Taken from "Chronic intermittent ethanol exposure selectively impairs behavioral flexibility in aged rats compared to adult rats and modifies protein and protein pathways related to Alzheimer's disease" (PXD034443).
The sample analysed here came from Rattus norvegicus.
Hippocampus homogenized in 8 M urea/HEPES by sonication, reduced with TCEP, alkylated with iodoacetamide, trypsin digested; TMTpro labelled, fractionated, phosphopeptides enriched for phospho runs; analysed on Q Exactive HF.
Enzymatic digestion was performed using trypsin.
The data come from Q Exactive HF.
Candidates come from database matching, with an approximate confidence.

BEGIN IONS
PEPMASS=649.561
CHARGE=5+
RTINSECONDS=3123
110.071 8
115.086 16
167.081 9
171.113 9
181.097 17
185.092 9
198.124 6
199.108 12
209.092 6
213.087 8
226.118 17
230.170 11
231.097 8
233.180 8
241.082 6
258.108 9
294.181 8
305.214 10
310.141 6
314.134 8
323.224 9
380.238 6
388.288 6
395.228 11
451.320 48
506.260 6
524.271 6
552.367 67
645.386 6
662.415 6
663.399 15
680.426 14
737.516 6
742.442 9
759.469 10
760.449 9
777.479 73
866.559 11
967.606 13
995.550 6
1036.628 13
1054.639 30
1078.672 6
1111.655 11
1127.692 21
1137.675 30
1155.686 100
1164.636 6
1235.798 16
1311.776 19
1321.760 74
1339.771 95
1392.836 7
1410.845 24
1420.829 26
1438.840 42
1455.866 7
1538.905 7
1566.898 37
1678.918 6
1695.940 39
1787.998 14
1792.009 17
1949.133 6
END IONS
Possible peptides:
- [TMTpro]-K[TMTpro]ETSTPSVQEPTLTETEPQTK[TMTpro] (0.99)
Modified residues: a TMTpro tag on the N-terminus, a TMTpro tag on K1 and a TMTpro tag on K21
Theoretical neutral mass: 3242.7704 Da
Backbone bonds with an ion: 13 of 20
Protein: Microtubule-associated protein 2 (Map2, P15146)
Matched peaks: 167.081 [int(PS-18)]; 171.113 [int(TP-28)]; 181.097 [int(TP-18)]; 185.092 [int(PS)]; 198.124 [int(PQ-28)]; 199.108 [int(TP)]; 213.087 [int(ET-18)]; 226.118 [int(PQ)]; 231.097 [int(ET)]; 258.108 [int(QE)]; 305.214 [intact tag]; 380.238 [y(4)-18^2+]; 451.320 [y(1)]; 552.367 [y(2)]; 662.415 [y(3)-18]; 663.399 [y(3)-17]; 680.426 [y(3)]; 737.516 [b(1)]; 759.469 [y(4)-18]; 760.449 [y(4)-17]; 777.479 [y(4)]; 866.559 [b(2)]; 967.606 [b(3)]; 995.550 [b(13)-17^2+]; 1036.628 [b(4)-18]; 1054.639 [b(4)]; 1127.692 [a(5)]; 1137.675 [b(5)-18]; 1155.686 [b(5)]; 1311.776 [a(7)]; 1321.760 [b(7)-18]; 1339.771 [b(7)]; 1410.845 [a(8)]; 1420.829 [b(8)-18]; 1438.840 [b(8)]; 1538.905 [a(9)]; 1566.898 [b(9)]; 1678.918 [b(10)-17]; 1695.940 [b(10)]